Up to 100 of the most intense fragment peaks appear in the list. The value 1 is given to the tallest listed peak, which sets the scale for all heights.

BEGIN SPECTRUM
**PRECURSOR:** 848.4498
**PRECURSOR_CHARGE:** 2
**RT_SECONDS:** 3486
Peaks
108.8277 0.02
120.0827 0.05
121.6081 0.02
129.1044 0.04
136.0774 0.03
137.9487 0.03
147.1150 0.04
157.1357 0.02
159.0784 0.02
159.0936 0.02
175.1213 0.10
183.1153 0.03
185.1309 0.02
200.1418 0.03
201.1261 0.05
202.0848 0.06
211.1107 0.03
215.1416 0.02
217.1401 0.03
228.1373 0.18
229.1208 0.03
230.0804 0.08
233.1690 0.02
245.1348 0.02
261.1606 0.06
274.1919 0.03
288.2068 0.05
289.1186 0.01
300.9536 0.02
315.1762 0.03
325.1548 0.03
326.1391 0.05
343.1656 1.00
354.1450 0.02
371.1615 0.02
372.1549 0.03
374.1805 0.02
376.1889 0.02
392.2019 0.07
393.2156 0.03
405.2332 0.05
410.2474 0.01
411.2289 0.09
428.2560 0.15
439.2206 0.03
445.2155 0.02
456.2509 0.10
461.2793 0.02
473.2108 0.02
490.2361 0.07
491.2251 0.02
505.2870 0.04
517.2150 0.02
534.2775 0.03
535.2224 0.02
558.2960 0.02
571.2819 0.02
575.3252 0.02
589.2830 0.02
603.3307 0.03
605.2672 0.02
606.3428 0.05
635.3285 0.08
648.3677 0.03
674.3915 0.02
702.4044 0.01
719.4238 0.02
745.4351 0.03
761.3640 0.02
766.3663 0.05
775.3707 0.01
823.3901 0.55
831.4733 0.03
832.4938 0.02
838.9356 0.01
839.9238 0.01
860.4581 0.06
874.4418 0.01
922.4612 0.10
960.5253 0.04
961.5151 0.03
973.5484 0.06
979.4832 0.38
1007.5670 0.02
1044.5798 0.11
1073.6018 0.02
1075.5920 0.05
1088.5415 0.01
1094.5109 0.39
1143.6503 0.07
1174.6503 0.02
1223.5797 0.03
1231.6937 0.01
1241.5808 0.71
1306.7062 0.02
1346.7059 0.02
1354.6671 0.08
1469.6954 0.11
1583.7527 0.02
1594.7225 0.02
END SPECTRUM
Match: SNSTYVAIDAALSDIR
Estimated confidence: fairly confident
PTMs: none | Molecular formula: C72H118N20O27 | Precursor error: +22.1 ppm | Matched intensity: 10% | Bonds covered: 11 of 15 | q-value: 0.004 | Residues the ladder does not order: S1-N2, A11-D14
Peak identities: immonium Y = 136.0774; y1 = 175.1213; b2 = 202.0848; y2 = 288.2068; b3 = 289.1186; b4-H2O = 372.1549; b5-H2O = 535.2224; y6 = 674.3915; y7 = 745.4351; prec-NH3^2 = 839.9238; y8 = 860.4581; y9 = 973.5484; y10 = 1044.5798; y11 = 1143.6503; y12 = 1306.7062
Further peaks fit a co-eluting peptide: INDIFNGVGMTEMVR/2 at m/z 848.42, with b2 = 228.1373; y2 = 274.1919; b3 = 343.1656; y3 = 405.2332; b4 = 456.2509; y4 = 534.2775; y5 = 635.3285; y6 = 766.3663; y7 = 823.3901; y8 = 922.4612; y9 = 979.4832

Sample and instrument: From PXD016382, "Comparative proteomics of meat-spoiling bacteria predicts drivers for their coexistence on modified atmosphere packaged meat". The sample: material: bacterial cells; medium: meat simulation medium; time: exponential growth phase. Digestion: trypsin. Instrument: Q Exactive HF-X; fragmentation: HCD.